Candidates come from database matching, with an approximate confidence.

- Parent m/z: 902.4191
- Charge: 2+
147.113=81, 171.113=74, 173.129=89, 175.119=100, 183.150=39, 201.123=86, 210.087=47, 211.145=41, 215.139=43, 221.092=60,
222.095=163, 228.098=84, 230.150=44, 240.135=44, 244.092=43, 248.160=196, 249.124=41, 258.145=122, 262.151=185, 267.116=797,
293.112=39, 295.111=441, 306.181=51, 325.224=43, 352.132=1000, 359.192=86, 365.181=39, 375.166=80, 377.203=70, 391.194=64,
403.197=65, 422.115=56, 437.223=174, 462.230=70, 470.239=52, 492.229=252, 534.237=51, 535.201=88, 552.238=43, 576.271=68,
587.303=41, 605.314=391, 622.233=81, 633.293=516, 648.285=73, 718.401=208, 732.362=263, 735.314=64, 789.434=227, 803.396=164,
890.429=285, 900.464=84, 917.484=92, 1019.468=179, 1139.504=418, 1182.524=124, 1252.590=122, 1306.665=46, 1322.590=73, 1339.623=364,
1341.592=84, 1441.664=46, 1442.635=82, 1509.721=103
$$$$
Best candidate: MYGISLC(+119.00)QAILDETK 0.90
Modified residues: cysteinylation on C7 | Elemental formula: C76H126N18O26S3 | Explained intensity: 62% | Bonds covered: 13 of 14 | Protein match: Annexin A1 (ANXA1, P04083) | Protein's organism: Homo sapiens
Assignments:
| m/z | ion |
|---|---|
| 147.11 | y1 |
| 171.11 | GI internal |
| 173.13 | IS-28 internal |
| 201.12 | IS internal |
| 221.09 | YG internal |
| 230.15 | y2-18 |
| 240.14 | GIS-18 internal |
| 248.16 | y2 |
| 258.15 | GIS internal |
| 267.12 | a2 |
| 295.11 | b2 |
| 352.13 | b3 |
| 359.19 | y3-18 |
| 377.20 | y3 |
| 422.12 | C(+119.00)QA internal |
| 492.23 | y4 |
| 534.24 | b5-18 |
| 535.20 | LC(+119.00)QA internal |
| 587.30 | y5-18 |
| 605.31 | y5 |
| 718.40 | y6 |
| 789.43 | y7 |
| 900.46 | y8-17 |
| 917.48 | y8 |
| 1139.50 | y9 |
| 1252.59 | y10 |
| 1322.59 | y11-17 |
| 1339.62 | y11 |
| 1509.72 | y13 |

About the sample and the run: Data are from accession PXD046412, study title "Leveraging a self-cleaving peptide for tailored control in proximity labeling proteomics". The sample derives from Homo sapiens. Proteolysis: trypsin. The mass spectrometer was Q Exactive HF. Charge deconvolution was applied to those fragments whose charge was readable.